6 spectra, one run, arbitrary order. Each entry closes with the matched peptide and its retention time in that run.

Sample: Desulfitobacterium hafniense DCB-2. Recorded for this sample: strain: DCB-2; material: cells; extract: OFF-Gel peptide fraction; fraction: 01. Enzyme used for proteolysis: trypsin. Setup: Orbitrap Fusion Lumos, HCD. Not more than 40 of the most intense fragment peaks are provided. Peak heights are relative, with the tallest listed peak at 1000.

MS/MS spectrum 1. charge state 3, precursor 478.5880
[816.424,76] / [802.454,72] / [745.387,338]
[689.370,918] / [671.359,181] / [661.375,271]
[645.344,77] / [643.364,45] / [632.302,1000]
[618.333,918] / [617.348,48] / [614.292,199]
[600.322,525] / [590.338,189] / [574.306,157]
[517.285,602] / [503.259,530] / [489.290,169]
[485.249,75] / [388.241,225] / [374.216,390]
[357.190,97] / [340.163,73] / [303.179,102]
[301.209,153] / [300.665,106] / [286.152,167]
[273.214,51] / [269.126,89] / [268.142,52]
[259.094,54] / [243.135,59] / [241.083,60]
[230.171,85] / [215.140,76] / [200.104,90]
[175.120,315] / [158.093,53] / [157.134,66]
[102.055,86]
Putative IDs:
* (tmt)-ASETAIEEAQR (0.99)
Peak labels:
imm E 102.055
y1-NH3 158.093
y1 175.120
internal AQ 200.104
internal IE-CO 215.140
cleaved tag 230.171
internal EE-H2O 241.083
internal IE 243.135
internal EE 259.094
a1 273.214
y2-NH3 286.152
b1 301.209
y2 303.179
y3-NH3 357.190
y3 374.216
b2 388.241
y4-H2O 485.249
a3 489.290
y4 503.259
b3 517.285
a4 590.338
b4-H2O 600.322
y5-H2O 614.292
b4 618.333
y5 632.302
a5 661.375
b5-H2O 671.359
b5 689.370
y6 745.387
b6 802.454
y7 816.424
Recorded at 57.6 min

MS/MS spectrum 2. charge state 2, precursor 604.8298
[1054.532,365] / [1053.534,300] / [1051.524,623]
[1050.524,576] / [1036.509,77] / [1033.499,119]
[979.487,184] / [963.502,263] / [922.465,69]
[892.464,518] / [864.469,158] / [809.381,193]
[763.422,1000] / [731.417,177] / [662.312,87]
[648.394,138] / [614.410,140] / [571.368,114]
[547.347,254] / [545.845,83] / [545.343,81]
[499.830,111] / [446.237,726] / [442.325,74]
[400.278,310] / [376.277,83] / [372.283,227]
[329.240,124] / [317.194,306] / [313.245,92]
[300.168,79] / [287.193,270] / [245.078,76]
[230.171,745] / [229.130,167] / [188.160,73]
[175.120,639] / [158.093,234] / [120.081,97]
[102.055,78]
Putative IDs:
* (tmt)-GIFTDEAAR (0.99)
Peak labels:
imm E 102.055
imm F 120.081
y1-NH3 158.093
y1 175.120
y2-NH3 229.130
cleaved tag 230.171
internal DE 245.078
b1 287.193
y3-NH3 300.168
y3 317.194
a2 372.283
b2 400.278
y4 446.237
b3 547.347
b4 648.394
y6 662.312
b5 763.422
y7 809.381
a6 864.469
b6 892.464
y8 922.465
b7 963.502
Recorded at 72.3 min

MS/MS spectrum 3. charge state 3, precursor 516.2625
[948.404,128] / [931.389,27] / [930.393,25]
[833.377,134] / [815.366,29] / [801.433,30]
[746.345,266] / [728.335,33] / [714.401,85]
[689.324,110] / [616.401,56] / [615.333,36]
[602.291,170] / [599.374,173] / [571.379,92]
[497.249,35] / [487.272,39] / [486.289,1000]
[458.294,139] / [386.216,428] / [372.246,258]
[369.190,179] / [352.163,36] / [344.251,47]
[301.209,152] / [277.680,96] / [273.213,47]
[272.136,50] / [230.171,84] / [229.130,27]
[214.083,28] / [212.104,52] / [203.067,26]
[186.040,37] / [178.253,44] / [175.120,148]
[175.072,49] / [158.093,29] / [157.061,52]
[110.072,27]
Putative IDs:
* (tmt)-AANIN(deam)SGSSEPNR (0.99)
Peak labels:
internal SS-H2O 157.061
y1-NH3 158.093
internal SS 175.072
y1 175.120
internal N(deam)S 203.067
internal PN 212.104
cleaved tag 230.171
y2-NH3 272.136
a1 273.213
b1 301.209
a2 344.251
y3-NH3 369.190
b2 372.246
y3 386.216
a3 458.294
b3 486.289
y4-H2O 497.249
a4 571.379
b4 599.374
y5 602.291
y6 689.324
b5 714.401
y7-H2O 728.335
y7 746.345
b6 801.433
y8-H2O 815.366
y8 833.377
y9-H2O 930.393
y9-H2O isotope 931.389
y9 948.404
Recorded at 49.4 min

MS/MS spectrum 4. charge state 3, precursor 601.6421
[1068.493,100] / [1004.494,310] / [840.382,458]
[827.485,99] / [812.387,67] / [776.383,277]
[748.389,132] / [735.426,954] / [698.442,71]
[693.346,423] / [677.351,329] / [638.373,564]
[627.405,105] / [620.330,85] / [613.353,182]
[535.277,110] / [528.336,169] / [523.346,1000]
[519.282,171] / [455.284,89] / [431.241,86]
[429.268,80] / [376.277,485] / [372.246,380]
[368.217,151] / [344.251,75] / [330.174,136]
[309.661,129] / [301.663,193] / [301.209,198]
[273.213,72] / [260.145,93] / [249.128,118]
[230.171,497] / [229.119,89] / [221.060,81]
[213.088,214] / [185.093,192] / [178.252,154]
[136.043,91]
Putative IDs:
* (tmt)-AAM(ox)TGM(diox)LDPDFK(tmt) (0.90)
Peak labels:
internal DP-CO 185.093
internal DP 213.088
internal GM(diox) 221.060
internal LD 229.119
cleaved tag 230.171
a1 273.213
b1 301.209
a2 344.251
y4(2+) 368.217
b2 372.246
y1 376.277
b3-CH4SO 455.284
b3 519.282
y2 523.346
b5-CH4SO 613.353
b4 620.330
y3 638.373
b5 677.351
y4 735.426
b6-CH4SO 776.383
a6 812.387
b6 840.382
b8-CH4SO 1004.494
b8 1068.493
Recorded at 81.3 min

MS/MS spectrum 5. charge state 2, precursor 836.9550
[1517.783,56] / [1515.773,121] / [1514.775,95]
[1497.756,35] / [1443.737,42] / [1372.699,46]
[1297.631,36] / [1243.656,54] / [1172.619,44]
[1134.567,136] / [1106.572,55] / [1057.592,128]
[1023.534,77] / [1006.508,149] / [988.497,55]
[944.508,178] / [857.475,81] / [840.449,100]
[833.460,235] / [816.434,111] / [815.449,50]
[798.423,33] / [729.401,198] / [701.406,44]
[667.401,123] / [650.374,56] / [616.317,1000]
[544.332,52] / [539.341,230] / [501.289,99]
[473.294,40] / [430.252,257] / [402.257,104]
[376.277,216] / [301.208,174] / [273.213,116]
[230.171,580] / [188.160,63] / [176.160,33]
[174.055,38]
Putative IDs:
* (tmt)-AEADISW(kyn)QYK(tmt) (0.90)
Peak labels:
cleaved tag 230.171
a1 273.213
b1 301.208
y1 376.277
a2 402.257
b2 430.252
a3 473.294
b3 501.289
y2 539.341
b4 616.317
y3-NH3 650.374
y3 667.401
a5 701.406
b5 729.401
b6-H2O 798.423
b6 816.434
y4-NH3 840.449
y4 857.475
y5 944.508
b7-H2O 988.497
b7 1006.508
y6 1057.592
a8 1106.572
b8 1134.567
y7 1172.619
y8 1243.656
b9 1297.631
y9 1372.699
Recorded at 82.7 min

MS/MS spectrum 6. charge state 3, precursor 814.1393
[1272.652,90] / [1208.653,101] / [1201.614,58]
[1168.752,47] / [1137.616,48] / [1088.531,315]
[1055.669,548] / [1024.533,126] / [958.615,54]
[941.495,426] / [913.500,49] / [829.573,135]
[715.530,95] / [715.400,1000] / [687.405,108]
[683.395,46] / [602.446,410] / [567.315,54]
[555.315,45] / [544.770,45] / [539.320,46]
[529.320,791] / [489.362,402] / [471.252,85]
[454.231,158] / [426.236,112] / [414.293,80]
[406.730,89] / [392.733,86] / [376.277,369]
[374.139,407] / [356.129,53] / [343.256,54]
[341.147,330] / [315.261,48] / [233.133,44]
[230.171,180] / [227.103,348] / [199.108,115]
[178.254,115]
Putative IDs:
* (tmt)-IADWPEM(ox)IALPENILLK(tmt) (0.99)
Peak labels:
internal PE-CO 199.108
internal PE 227.103
cleaved tag 230.171
a1 315.261
internal PEN 341.147
b1 343.256
internal PEM(ox)-H2O 356.129
internal PEM(ox) 374.139
y1 376.277
b2 414.293
internal LPEN 454.231
y2 489.362
b3 529.320
internal PENIL 567.315
y3 602.446
a4 687.405
b4 715.400
y4 715.530
y5 829.573
a6 913.500
b6 941.495
y6 958.615
b7-CH4SO 1024.533
y7 1055.669
b7 1088.531
b8-CH4SO 1137.616
y8 1168.752
b8 1201.614
b9-CH4SO 1208.653
b9 1272.652
Recorded at 124.8 min